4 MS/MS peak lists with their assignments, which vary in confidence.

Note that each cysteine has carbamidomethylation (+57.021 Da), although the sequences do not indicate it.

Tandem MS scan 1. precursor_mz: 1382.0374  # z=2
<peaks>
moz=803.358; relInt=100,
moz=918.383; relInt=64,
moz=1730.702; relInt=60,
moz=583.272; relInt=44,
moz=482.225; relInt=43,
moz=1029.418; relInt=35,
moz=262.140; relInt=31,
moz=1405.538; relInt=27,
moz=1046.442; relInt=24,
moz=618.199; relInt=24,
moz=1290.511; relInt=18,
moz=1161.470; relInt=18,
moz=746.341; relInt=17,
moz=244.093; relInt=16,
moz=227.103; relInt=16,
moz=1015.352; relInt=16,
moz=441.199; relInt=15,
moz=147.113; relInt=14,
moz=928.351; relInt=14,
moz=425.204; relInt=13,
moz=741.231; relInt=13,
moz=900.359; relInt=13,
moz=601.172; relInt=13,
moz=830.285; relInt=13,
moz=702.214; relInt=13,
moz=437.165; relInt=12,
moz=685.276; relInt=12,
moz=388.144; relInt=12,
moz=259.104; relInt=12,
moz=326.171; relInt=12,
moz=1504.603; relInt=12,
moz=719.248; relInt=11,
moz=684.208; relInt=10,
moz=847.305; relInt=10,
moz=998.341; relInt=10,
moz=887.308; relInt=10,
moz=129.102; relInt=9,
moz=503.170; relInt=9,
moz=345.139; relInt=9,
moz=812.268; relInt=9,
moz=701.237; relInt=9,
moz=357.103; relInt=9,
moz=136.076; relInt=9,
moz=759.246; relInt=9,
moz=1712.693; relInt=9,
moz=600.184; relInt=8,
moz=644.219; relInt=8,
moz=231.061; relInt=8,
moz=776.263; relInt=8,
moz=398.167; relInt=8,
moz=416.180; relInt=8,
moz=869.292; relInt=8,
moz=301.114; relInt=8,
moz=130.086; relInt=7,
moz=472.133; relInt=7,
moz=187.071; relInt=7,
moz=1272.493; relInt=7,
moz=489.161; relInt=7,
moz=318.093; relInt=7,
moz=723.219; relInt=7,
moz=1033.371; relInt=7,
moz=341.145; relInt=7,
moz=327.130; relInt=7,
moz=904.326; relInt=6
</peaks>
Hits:
* DDSGNETGAGEPEVDEDQN[Deamidated]GYTGYDK (99%)
Labelled peaks:
<peaks>
moz=803.358; relInt=100; id=y7,
moz=918.383; relInt=64; id=y8,
moz=1730.702; relInt=60; id=y15,
moz=583.272; relInt=44; id=y5,
moz=482.225; relInt=43; id=y4,
moz=1029.418; relInt=35; id=y9-NH3,
moz=262.140; relInt=31; id=y2,
moz=1405.538; relInt=27; id=y12,
moz=1046.442; relInt=24; id=y9,
moz=618.199; relInt=24; id=b6,
moz=1290.511; relInt=18; id=y11,
moz=1161.470; relInt=18; id=y10,
moz=746.341; relInt=17; id=y6,
moz=244.093; relInt=16; id=internal NE,
moz=227.103; relInt=16; id=internal EP,
moz=1015.352; relInt=16; id=b11-H2O,
moz=441.199; relInt=15; id=internal PEVD,
moz=147.113; relInt=14; id=y1,
moz=928.351; relInt=14; id=none,
moz=425.204; relInt=13; id=y3,
moz=741.231; relInt=13; id=none,
moz=900.359; relInt=13; id=none,
moz=601.172; relInt=13; id=b6-NH3,
moz=830.285; relInt=13; id=b9-NH3,
moz=702.214; relInt=13; id=none,
moz=437.165; relInt=12; id=internal N[Deamidated]GYT,
moz=685.276; relInt=12; id=none,
moz=388.144; relInt=12; id=internal SGNE,
moz=259.104; relInt=12; id=internal SGN,
moz=326.171; relInt=12; id=internal PEV,
moz=1504.603; relInt=12; id=y13,
moz=719.248; relInt=11; id=b7,
moz=684.208; relInt=10; id=none,
moz=847.305; relInt=10; id=b9,
moz=998.341; relInt=10; id=none,
moz=887.308; relInt=10; id=b10-NH3,
moz=129.102; relInt=9; id=y1-H2O,
moz=503.170; relInt=9; id=none,
moz=345.139; relInt=9; id=internal NET,
moz=812.268; relInt=9; id=none,
moz=701.237; relInt=9; id=b7-H2O,
moz=357.103; relInt=9; id=b4-H2O,
moz=136.076; relInt=9; id=Y immonium,
moz=759.246; relInt=9; id=b8-NH3,
moz=1712.693; relInt=9; id=y15-H2O,
moz=600.184; relInt=8; id=b6-H2O,
moz=644.219; relInt=8; id=none,
moz=231.061; relInt=8; id=b2,
moz=776.263; relInt=8; id=b8,
moz=398.167; relInt=8; id=none,
moz=416.180; relInt=8; id=none,
moz=869.292; relInt=8; id=none,
moz=301.114; relInt=8; id=internal GNE,
moz=130.086; relInt=7; id=y1-NH3,
moz=472.133; relInt=7; id=b5-NH3,
moz=187.071; relInt=7; id=internal GE,
moz=1272.493; relInt=7; id=y11-H2O,
moz=489.161; relInt=7; id=b5,
moz=318.093; relInt=7; id=b3,
moz=723.219; relInt=7; id=none,
moz=1033.371; relInt=7; id=b11,
moz=341.145; relInt=7; id=none,
moz=327.130; relInt=7; id=internal NET-H2O,
moz=904.326; relInt=6; id=b10
</peaks>

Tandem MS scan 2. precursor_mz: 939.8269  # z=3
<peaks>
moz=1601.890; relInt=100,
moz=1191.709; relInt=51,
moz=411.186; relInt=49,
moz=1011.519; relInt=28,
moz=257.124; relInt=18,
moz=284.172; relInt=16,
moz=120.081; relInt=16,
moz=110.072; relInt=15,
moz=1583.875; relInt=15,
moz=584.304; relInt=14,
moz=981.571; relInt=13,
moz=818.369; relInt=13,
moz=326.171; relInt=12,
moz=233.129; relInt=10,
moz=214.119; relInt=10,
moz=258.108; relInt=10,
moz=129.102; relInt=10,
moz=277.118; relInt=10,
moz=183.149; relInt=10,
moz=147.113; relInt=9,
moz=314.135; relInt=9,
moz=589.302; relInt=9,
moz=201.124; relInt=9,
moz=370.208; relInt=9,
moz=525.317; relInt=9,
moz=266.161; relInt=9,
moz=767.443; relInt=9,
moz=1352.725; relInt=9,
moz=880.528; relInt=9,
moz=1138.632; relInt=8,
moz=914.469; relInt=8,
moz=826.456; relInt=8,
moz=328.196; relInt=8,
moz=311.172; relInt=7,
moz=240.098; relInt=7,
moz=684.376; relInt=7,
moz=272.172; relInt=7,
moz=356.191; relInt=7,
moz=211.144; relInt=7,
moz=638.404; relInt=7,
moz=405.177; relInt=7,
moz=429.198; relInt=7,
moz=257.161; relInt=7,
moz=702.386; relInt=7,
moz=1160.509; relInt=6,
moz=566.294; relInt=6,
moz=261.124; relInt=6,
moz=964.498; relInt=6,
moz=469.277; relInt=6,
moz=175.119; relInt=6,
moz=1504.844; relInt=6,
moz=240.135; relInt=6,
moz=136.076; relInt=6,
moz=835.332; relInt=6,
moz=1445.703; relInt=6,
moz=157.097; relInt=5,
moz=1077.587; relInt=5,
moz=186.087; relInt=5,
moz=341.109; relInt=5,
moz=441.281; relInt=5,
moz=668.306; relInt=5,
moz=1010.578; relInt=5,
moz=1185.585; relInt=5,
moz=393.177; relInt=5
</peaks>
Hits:
* VGGAALDVFEQEPPTDPLTLEIIQHK (99%)
Labelled peaks:
<peaks>
moz=1601.890; relInt=100; id=y14,
moz=1191.709; relInt=51; id=y10,
moz=411.186; relInt=49; id=internal PPTD,
moz=1011.519; relInt=28; id=none,
moz=257.124; relInt=18; id=internal GGAA,
moz=284.172; relInt=16; id=y2,
moz=120.081; relInt=16; id=F immonium,
moz=110.072; relInt=15; id=H immonium,
moz=1583.875; relInt=15; id=y14-H2O,
moz=584.304; relInt=14; id=b7,
moz=981.571; relInt=13; id=y8,
moz=818.369; relInt=13; id=none,
moz=326.171; relInt=12; id=internal DPL,
moz=233.129; relInt=10; id=none,
moz=214.119; relInt=10; id=b3,
moz=258.108; relInt=10; id=internal EQ,
moz=129.102; relInt=10; id=a2,
moz=277.118; relInt=10; id=internal FE,
moz=183.149; relInt=10; id=internal PL-CO,
moz=147.113; relInt=9; id=y1,
moz=314.135; relInt=9; id=internal PTD,
moz=589.302; relInt=9; id=none,
moz=201.124; relInt=9; id=none,
moz=370.208; relInt=9; id=none,
moz=525.317; relInt=9; id=y4,
moz=266.161; relInt=9; id=y2-H2O,
moz=767.443; relInt=9; id=y6,
moz=1352.725; relInt=9; id=none,
moz=880.528; relInt=9; id=y7,
moz=1138.632; relInt=8; id=none,
moz=914.469; relInt=8; id=none,
moz=826.456; relInt=8; id=none,
moz=328.196; relInt=8; id=a5,
moz=311.172; relInt=7; id=none,
moz=240.098; relInt=7; id=internal EQ-H2O,
moz=684.376; relInt=7; id=none,
moz=272.172; relInt=7; id=none,
moz=356.191; relInt=7; id=b5,
moz=211.144; relInt=7; id=internal PL,
moz=638.404; relInt=7; id=y5,
moz=405.177; relInt=7; id=internal FEQ,
moz=429.198; relInt=7; id=none,
moz=257.161; relInt=7; id=none,
moz=702.386; relInt=7; id=none,
moz=1160.509; relInt=6; id=none,
moz=566.294; relInt=6; id=b7-H2O,
moz=261.124; relInt=6; id=none,
moz=964.498; relInt=6; id=none,
moz=469.277; relInt=6; id=b6,
moz=175.119; relInt=6; id=none,
moz=1504.844; relInt=6; id=y13,
moz=240.135; relInt=6; id=none,
moz=136.076; relInt=6; id=none,
moz=835.332; relInt=6; id=none,
moz=1445.703; relInt=6; id=none,
moz=157.097; relInt=5; id=b2,
moz=1077.587; relInt=5; id=none,
moz=186.087; relInt=5; id=internal GGA,
moz=341.109; relInt=5; id=none,
moz=441.281; relInt=5; id=a6,
moz=668.306; relInt=5; id=none,
moz=1010.578; relInt=5; id=none,
moz=1185.585; relInt=5; id=none,
moz=393.177; relInt=5; id=none
</peaks>

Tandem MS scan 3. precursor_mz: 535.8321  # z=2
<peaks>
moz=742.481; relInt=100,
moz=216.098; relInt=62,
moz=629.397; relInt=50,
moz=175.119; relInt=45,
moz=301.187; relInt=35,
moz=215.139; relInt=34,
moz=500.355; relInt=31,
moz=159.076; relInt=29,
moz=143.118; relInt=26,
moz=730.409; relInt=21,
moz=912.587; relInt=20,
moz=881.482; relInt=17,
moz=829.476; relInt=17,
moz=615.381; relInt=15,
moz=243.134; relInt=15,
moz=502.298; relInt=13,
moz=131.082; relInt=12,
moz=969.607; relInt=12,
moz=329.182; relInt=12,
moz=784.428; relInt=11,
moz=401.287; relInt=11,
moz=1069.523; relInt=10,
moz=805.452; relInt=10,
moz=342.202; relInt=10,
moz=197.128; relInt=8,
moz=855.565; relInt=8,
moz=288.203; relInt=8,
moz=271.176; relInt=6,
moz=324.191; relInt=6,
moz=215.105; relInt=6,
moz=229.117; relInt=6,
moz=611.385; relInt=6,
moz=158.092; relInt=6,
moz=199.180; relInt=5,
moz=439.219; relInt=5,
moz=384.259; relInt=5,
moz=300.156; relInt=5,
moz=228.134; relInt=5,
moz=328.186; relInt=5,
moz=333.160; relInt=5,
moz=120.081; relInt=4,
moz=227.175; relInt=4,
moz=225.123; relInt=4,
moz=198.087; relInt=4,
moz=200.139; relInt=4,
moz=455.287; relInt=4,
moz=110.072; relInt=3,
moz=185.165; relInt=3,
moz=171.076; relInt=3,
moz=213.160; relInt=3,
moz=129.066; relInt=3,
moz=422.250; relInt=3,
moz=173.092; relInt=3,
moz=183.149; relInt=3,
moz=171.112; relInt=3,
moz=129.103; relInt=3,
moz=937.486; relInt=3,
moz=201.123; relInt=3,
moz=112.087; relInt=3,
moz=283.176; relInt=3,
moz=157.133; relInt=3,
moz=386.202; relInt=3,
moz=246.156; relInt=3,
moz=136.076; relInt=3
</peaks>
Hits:
* TGGILEVLLR (99%)
Labelled peaks:
<peaks>
moz=742.481; relInt=100; id=y6,
moz=216.098; relInt=62; id=b3,
moz=629.397; relInt=50; id=y5,
moz=175.119; relInt=45; id=y1,
moz=301.187; relInt=35; id=a4,
moz=215.139; relInt=34; id=internal LE-CO,
moz=500.355; relInt=31; id=y4,
moz=159.076; relInt=29; id=b2,
moz=143.118; relInt=26; id=internal GI-CO,
moz=730.409; relInt=21; id=none,
moz=912.587; relInt=20; id=y8,
moz=881.482; relInt=17; id=none,
moz=829.476; relInt=17; id=none,
moz=615.381; relInt=15; id=none,
moz=243.134; relInt=15; id=internal LE,
moz=502.298; relInt=13; id=none,
moz=131.082; relInt=12; id=a2,
moz=969.607; relInt=12; id=y9,
moz=329.182; relInt=12; id=b4,
moz=784.428; relInt=11; id=none,
moz=401.287; relInt=11; id=y3,
moz=1069.523; relInt=10; id=none,
moz=805.452; relInt=10; id=none,
moz=342.202; relInt=10; id=internal LEV,
moz=197.128; relInt=8; id=none,
moz=855.565; relInt=8; id=y7,
moz=288.203; relInt=8; id=y2,
moz=271.176; relInt=6; id=y2-NH3,
moz=324.191; relInt=6; id=internal LEV-H2O,
moz=215.105; relInt=6; id=none,
moz=229.117; relInt=6; id=internal EV,
moz=611.385; relInt=6; id=y5-H2O,
moz=158.092; relInt=6; id=y1-NH3,
moz=199.180; relInt=5; id=internal IL-CO,
moz=439.219; relInt=5; id=none,
moz=384.259; relInt=5; id=y3-NH3,
moz=300.156; relInt=5; id=none,
moz=228.134; relInt=5; id=internal GGI,
moz=328.186; relInt=5; id=none,
moz=333.160; relInt=5; id=none,
moz=120.081; relInt=4; id=none,
moz=227.175; relInt=4; id=internal IL,
moz=225.123; relInt=4; id=internal LE-H2O,
moz=198.087; relInt=4; id=b3-H2O,
moz=200.139; relInt=4; id=none,
moz=455.287; relInt=4; id=internal ILEV,
moz=110.072; relInt=3; id=none,
moz=185.165; relInt=3; id=internal VL-CO,
moz=171.076; relInt=3; id=none,
moz=213.160; relInt=3; id=internal VL,
moz=129.066; relInt=3; id=none,
moz=422.250; relInt=3; id=none,
moz=173.092; relInt=3; id=none,
moz=183.149; relInt=3; id=none,
moz=171.112; relInt=3; id=internal GI,
moz=129.103; relInt=3; id=none,
moz=937.486; relInt=3; id=none,
moz=201.123; relInt=3; id=internal EV-CO,
moz=112.087; relInt=3; id=R-NH3 immonium,
moz=283.176; relInt=3; id=none,
moz=157.133; relInt=3; id=none,
moz=386.202; relInt=3; id=none,
moz=246.156; relInt=3; id=none,
moz=136.076; relInt=3; id=none
</peaks>

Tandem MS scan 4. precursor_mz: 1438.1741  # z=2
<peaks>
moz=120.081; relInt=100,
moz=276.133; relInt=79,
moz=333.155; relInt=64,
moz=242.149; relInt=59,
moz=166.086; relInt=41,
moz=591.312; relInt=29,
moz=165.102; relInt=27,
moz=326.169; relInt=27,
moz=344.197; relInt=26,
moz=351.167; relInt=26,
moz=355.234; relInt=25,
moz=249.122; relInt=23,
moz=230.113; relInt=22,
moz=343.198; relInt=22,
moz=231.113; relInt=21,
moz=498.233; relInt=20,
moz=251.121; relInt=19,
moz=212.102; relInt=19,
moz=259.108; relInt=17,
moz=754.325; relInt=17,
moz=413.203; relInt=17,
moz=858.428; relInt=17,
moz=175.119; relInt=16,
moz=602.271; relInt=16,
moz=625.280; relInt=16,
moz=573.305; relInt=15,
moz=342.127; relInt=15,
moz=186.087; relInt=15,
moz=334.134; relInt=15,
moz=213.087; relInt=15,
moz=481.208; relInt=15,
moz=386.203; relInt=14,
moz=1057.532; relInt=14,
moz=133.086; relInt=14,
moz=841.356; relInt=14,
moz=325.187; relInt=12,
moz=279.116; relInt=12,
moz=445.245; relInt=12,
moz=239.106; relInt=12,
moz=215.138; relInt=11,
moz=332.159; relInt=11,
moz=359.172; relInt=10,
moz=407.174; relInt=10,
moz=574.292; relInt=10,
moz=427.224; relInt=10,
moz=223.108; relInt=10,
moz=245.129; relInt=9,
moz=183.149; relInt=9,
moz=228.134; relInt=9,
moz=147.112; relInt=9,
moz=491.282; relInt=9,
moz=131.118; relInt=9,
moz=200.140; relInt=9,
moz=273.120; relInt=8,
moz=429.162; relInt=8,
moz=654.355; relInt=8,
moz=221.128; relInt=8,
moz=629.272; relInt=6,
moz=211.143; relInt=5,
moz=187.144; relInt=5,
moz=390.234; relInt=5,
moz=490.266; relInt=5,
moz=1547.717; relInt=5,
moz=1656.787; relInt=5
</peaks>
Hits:
* LQILCEADAGASVAESMAAQ[Deamidated]GFYTGSVK (65%)
* LQILCEADAGASVAESMAAQGFYTGSVK isolated at M+1 (25%)
Labelled peaks (top candidate):
<peaks>
moz=120.081; relInt=100; id=F immonium,
moz=276.133; relInt=79; id=none,
moz=333.155; relInt=64; id=none,
moz=242.149; relInt=59; id=b2,
moz=166.086; relInt=41; id=none,
moz=591.312; relInt=29; id=none,
moz=165.102; relInt=27; id=none,
moz=326.169; relInt=27; id=none,
moz=344.197; relInt=26; id=none,
moz=351.167; relInt=26; id=none,
moz=355.234; relInt=25; id=b3,
moz=249.122; relInt=23; id=none,
moz=230.113; relInt=22; id=none,
moz=343.198; relInt=22; id=none,
moz=231.113; relInt=21; id=none,
moz=498.233; relInt=20; id=none,
moz=251.121; relInt=19; id=none,
moz=212.102; relInt=19; id=none,
moz=259.108; relInt=17; id=none,
moz=754.325; relInt=17; id=none,
moz=413.203; relInt=17; id=none,
moz=858.428; relInt=17; id=y8,
moz=175.119; relInt=16; id=none,
moz=602.271; relInt=16; id=none,
moz=625.280; relInt=16; id=none,
moz=573.305; relInt=15; id=none,
moz=342.127; relInt=15; id=none,
moz=186.087; relInt=15; id=none,
moz=334.134; relInt=15; id=none,
moz=213.087; relInt=15; id=none,
moz=481.208; relInt=15; id=none,
moz=386.203; relInt=14; id=none,
moz=1057.532; relInt=14; id=none,
moz=133.086; relInt=14; id=none,
moz=841.356; relInt=14; id=none,
moz=325.187; relInt=12; id=none,
moz=279.116; relInt=12; id=none,
moz=445.245; relInt=12; id=none,
moz=239.106; relInt=12; id=none,
moz=215.138; relInt=11; id=none,
moz=332.159; relInt=11; id=none,
moz=359.172; relInt=10; id=none,
moz=407.174; relInt=10; id=none,
moz=574.292; relInt=10; id=none,
moz=427.224; relInt=10; id=none,
moz=223.108; relInt=10; id=none,
moz=245.129; relInt=9; id=none,
moz=183.149; relInt=9; id=none,
moz=228.134; relInt=9; id=none,
moz=147.112; relInt=9; id=y1,
moz=491.282; relInt=9; id=y5,
moz=131.118; relInt=9; id=none,
moz=200.140; relInt=9; id=none,
moz=273.120; relInt=8; id=none,
moz=429.162; relInt=8; id=none,
moz=654.355; relInt=8; id=none,
moz=221.128; relInt=8; id=none,
moz=629.272; relInt=6; id=none,
moz=211.143; relInt=5; id=none,
moz=187.144; relInt=5; id=none,
moz=390.234; relInt=5; id=y4,
moz=490.266; relInt=5; id=none,
moz=1547.717; relInt=5; id=none,
moz=1656.787; relInt=5; id=none
</peaks>

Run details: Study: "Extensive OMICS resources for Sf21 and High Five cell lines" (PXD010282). The study covers Spodoptera frugiperda and Trichoplusia ni. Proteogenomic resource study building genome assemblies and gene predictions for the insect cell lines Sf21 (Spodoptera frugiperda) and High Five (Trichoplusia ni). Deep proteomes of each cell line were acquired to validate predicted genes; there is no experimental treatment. Proteolytic enzyme: trypsin. Note that fragments of known charge are reported as if singly charged.